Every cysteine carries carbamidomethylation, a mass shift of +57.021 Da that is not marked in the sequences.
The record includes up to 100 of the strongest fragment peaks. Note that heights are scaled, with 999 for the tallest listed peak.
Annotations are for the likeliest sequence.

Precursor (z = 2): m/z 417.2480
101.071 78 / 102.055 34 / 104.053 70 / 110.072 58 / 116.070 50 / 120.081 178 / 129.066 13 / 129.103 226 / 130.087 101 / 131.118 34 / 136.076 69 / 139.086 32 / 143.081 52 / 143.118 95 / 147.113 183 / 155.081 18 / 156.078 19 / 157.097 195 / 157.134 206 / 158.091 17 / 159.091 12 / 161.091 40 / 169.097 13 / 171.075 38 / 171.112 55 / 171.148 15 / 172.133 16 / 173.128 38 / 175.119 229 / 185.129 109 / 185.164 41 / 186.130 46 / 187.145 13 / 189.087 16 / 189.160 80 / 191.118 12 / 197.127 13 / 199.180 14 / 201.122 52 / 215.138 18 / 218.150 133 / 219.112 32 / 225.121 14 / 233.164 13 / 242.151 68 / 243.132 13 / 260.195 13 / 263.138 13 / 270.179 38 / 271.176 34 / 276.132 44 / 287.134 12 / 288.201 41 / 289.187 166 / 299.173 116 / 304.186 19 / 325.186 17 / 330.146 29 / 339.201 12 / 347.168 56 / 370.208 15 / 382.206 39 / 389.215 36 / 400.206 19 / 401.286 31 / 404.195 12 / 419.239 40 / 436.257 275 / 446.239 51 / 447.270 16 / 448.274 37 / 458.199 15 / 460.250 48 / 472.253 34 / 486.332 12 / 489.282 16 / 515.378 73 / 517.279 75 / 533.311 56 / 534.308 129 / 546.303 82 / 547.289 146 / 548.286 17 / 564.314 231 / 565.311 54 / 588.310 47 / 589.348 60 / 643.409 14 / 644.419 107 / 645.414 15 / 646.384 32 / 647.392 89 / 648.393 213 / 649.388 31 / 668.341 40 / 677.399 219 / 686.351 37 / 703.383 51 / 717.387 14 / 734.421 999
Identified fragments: 147.113 = y1 +K, 218.150 = y2 +A, 289.187 = y3 +A, 436.257 = y4 +F, 564.314 = y5 +Q, 677.399 = y6 +L, 339.201 = y6^2, 734.421 = y7 +G, 157.097 = b2 +VG, 270.179 = b3 +L, 130.087 = y1-NH3, 201.122 = y2-NH3, 271.176 = y3-H2O, 547.289 = y5-NH3, 717.387 = y7-NH3, 139.086 = b2-H2O, 129.103 = a2, 143.081 = int AA, 143.118 = int GL-CO, 171.112 = int GL, 191.118 = int FA-CO, 219.112 = int FA, 242.151 = int LQ, 276.132 = int QF, 299.173 = int GLQ, 389.215 = int LQF, 446.239 = int GLQF, 101.071 = imm. Q, 120.081 = imm. F
Peptide matches: {"VGLQFAAK": "high"}
Formula: C39H64N10O10
Monoisotopic mass: 832.4807 Da
Precursor error: +0.9 ppm
Share of listed intensity explained: 55%
Backbone bonds with an ion: 7 of 7
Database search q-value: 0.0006
Protein: Metalloendopeptidase OMA1, mitochondrial (OMA1, A0A8V1A8W4)
Location: 451-458
Protein's organism: Gallus gallus

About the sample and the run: The sample: organism: Gallus gallus; fraction: high-pH fraction 7. Protein cleavage by trypsin. Acquisition: HCD on Q Exactive.